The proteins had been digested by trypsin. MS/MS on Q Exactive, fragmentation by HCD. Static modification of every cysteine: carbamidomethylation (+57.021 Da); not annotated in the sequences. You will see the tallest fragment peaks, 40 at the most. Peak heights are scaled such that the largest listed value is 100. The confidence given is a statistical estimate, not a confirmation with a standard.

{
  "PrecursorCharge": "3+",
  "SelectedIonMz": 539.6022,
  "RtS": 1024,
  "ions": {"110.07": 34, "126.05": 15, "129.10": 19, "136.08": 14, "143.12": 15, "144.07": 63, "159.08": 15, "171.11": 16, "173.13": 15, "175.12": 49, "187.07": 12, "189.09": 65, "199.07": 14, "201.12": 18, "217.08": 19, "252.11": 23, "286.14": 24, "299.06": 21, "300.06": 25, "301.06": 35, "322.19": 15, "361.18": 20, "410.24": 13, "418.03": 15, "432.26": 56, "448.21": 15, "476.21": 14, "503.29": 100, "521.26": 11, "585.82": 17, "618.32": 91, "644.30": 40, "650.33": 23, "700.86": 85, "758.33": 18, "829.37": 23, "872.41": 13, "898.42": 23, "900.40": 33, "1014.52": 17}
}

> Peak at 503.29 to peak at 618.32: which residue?
The distance between the peaks is 115.03, which fits the residue mass of aspartate (D), 115.03.

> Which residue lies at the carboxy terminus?
Arginine, i.e. R.

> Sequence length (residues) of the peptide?
A total of 15 residues.

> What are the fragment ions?
175.12 y1 +R | 432.26 y4 +GTV | 503.29 y5 +A | 618.32 y6 +D | 1014.52 y10 | 585.82 y11++ +R | 650.33 y12++ +E | 700.86 y13++ +T | 217.08 b2 +DT | 829.37 b7 | 900.40 b8 +A | 199.07 b2-H2O | 189.09 a2 | 872.41 a8 | 143.12 int. AV-CO | 159.08 int. GT | 171.11 int. AV | 173.13 int. TV-CO | 187.07 int. DA | 201.12 int. TV | 286.14 int. AVD

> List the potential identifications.
DTTERPEAVDAGTVR (confidence 0.99)